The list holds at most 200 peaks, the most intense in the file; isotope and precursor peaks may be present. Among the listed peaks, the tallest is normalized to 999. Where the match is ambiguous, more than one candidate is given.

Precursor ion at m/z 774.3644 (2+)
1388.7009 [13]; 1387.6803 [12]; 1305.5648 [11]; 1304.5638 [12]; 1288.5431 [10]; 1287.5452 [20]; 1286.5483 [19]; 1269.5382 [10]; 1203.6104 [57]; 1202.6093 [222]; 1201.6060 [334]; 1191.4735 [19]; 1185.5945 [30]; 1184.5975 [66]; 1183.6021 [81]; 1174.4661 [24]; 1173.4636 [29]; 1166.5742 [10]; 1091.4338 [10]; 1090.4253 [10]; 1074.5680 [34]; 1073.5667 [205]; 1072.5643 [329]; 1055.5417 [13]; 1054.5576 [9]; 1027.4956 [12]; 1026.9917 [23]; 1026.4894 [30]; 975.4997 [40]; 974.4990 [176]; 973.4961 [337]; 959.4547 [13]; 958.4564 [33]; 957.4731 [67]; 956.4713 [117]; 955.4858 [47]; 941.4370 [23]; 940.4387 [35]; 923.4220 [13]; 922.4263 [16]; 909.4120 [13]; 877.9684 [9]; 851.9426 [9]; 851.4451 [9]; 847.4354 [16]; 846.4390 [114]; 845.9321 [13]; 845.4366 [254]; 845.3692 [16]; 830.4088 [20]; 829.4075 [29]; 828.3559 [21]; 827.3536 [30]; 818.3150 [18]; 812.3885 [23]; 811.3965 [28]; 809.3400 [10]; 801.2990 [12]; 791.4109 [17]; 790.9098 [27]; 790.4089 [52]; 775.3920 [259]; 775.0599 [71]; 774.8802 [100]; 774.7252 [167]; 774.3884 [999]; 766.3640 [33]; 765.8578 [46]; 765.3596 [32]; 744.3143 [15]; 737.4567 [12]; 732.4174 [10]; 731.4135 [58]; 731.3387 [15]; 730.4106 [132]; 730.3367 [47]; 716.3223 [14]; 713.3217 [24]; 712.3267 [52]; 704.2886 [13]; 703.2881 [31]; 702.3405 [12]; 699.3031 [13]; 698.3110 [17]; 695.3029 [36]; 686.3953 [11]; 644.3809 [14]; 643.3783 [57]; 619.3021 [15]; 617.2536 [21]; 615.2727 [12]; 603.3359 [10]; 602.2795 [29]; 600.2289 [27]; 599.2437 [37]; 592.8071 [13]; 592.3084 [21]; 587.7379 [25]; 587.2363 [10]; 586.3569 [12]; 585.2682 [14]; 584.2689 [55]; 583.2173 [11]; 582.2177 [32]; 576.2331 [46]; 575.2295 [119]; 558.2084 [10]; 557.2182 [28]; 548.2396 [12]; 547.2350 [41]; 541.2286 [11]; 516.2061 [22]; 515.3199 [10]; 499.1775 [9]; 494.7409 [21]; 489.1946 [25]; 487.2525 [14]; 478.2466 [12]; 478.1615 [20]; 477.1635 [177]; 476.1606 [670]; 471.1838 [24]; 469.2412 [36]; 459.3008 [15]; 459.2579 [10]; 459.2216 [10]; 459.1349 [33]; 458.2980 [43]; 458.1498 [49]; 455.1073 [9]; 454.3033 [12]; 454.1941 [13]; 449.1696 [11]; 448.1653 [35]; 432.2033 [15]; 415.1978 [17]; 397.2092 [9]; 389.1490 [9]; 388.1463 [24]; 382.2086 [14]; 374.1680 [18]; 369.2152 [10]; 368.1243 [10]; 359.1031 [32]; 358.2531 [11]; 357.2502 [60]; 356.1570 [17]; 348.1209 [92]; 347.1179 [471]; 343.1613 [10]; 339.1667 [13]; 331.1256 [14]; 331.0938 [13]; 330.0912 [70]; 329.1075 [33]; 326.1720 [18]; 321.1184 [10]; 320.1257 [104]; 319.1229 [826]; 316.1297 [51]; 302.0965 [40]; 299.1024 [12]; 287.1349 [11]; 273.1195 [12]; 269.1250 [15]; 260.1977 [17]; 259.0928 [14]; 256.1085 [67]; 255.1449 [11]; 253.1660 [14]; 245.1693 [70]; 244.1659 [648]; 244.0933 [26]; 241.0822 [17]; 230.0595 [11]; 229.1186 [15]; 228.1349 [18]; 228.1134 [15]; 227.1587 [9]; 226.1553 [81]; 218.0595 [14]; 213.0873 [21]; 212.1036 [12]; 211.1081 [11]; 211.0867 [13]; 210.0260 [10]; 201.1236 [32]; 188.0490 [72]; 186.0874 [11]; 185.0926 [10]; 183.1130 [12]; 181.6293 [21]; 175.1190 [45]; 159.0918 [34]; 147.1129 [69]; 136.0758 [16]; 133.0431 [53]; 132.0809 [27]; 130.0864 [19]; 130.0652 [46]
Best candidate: C[Carbamidomethyl]WEVQDSGQTIPK
Probability correct: 0.99
Molecular formula: C66H102N18O23S
Theoretical neutral mass: 1546.7086 Da
Error: +3.7 ppm
Stretches of unproven order: none
Ions assigned:
a2: 319.1229
b3: 476.1606
y2: 244.1659
b2: 347.1179
y9: 973.4961
y11: 1201.6060
y10: 1072.5643
y8: 845.4366
y11 isotope: 1202.6093
y10 isotope: 1073.5667
b3 isotope: 477.1635
y9 isotope: 974.4990
y7: 730.4106
b4: 575.2295
y9-NH3: 956.4713
y8 isotope: 846.4390
a2 isotope: 320.1257
b2 isotope: 348.1209
y2-H2O: 226.1553
y11-H2O: 1183.6021
y2 isotope: 245.1693
y1: 147.1129
y9-NH3 isotope: 957.4731
y11-H2O isotope: 1184.5975
y3: 357.2502
y7 isotope: 731.4135
y6: 643.3783
y11 2nd isotope: 1203.6104
a1: 133.0431
int WE: 316.1297
b3-H2O: 458.1498
y9-H2O: 955.4858
parent-H2O 2+ isotope: 765.8578
b4 isotope: 576.2331
y4: 458.2980
a4: 547.2350
y9 2nd isotope: 975.4997
a3: 448.1653
imm W: 159.0918
y10 2nd isotope: 1074.5680
parent-H2O 2+ 2nd isotope: 766.3640
b2-H2O: 329.1075
parent-H2O 2+: 765.3596
int EV-CO: 201.1236
b5: 703.2881
y11-H2O 2nd isotope: 1185.5945
b10-H2O: 1173.4636
b4-H2O: 557.2182
int QD: 244.0933
b10-H2O isotope: 1174.4661
int QDSG: 388.1463
y11-H2O 2+: 592.3084
b11-H2O isotope: 1287.5452
b11-H2O: 1286.5483
b10: 1191.4735
y1-NH3: 130.0864
b6: 818.3150
int SGQT: 374.1680
int VQ: 228.1349
int WEV: 415.1978
y8 2nd isotope: 847.4354
int EV: 229.1186
int GQT-H2O: 269.1250
y6 isotope: 644.3809
y9 2+: 487.2525
int QDS: 331.1256
b5 isotope: 704.2886
y11-H2O 2+ isotope: 592.8071
y10-NH3: 1055.5417
int SGQ: 273.1195
b11: 1304.5638
y9-H2O 2+: 478.2466
y5: 586.3569
a4 isotope: 548.2396
y12: 1387.6803
int GQT: 287.1349
a3 isotope: 449.1696
b11 isotope: 1305.5648
int GQ: 186.0874
int EV-H2O: 211.1081
y3 isotope: 358.2531
b9: 1090.4253
b11-H2O 2nd isotope: 1288.5431
b9 isotope: 1091.4338
int VQD: 343.1613
y7 2nd isotope: 732.4174
y2-H2O isotope: 227.1587
y10-H2O: 1054.5576
int QDSG isotope: 389.1490

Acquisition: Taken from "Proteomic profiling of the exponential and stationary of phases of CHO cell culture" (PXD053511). This sample is of Cricetulus griseus origin. Recorded for this sample: strain: CHO-K1GS (non-antibody producing); material: cell pellet; medium: CD FortiCHO with 4 mM L-glutamine; treatment: cycloheximide before harvest; dose: 100 µg/ml for 5 min; time: 96 h (exponential phase). The protease used was trypsin. Precursors were fragmented using HCD; instrument: Orbitrap Eclipse.